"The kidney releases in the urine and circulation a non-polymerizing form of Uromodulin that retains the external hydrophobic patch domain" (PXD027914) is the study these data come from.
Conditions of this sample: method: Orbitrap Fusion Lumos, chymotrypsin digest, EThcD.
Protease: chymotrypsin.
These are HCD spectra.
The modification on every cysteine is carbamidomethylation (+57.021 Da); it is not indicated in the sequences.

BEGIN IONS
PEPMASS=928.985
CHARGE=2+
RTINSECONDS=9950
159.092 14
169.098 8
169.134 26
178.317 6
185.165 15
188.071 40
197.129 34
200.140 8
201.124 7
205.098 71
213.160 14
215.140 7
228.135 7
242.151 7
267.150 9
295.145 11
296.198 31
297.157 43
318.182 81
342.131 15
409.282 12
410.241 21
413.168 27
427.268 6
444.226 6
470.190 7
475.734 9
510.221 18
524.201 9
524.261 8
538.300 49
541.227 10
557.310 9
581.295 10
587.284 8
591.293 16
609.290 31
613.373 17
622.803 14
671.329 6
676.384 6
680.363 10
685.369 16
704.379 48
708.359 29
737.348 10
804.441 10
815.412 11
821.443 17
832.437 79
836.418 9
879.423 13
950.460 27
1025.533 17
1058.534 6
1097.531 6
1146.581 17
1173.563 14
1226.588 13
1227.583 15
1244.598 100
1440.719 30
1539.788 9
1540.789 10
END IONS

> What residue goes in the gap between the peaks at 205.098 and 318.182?
Gap 113.084: leucine or isoleucine (L/I), residue mass 113.084.

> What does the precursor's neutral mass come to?
1855.955 Da. Working: subtract the proton mass 1.00728 from the m/z, then multiply by 2.

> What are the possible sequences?
- FFPAQIQPEDAPVVLW (confidence 99%)

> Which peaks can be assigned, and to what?
1244.598 → b11
318.182 → y2
832.437 → b7
205.098 → y1
538.300 → internal PAQIQ
704.379 → b6
297.157 → internal PAQ
197.129 → internal PV
296.198 → internal PVV
609.290 → internal PEDAPV
1440.719 → b13
413.168 → internal PEDA
169.134 → internal PV-CO
410.241 → internal PAQI
510.221 → internal PEDAP
1025.533 → y9
613.373 → y5
591.293 → b5
342.131 → internal PED
185.165 → internal VL-CO
1227.583 → b11-NH3
1173.563 → b10
213.160 → internal VL
159.092 → immonium W
1226.588 → b11-H2O
409.282 → internal PVVL
295.145 → b2
815.412 → b7-NH3
1540.789 → b14 isotope
804.441 → a7
1539.788 → b14
267.150 → a2
169.098 → internal PA
242.151 → internal QI
470.190 → internal QPED
444.226 → internal FPAQ
676.384 → a6
1058.534 → b9

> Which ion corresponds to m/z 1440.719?
Ion: b13. m/z: 1440.719. Corresponds to the first 13 residues (FFPAQIQPEDAPV), charge 1+.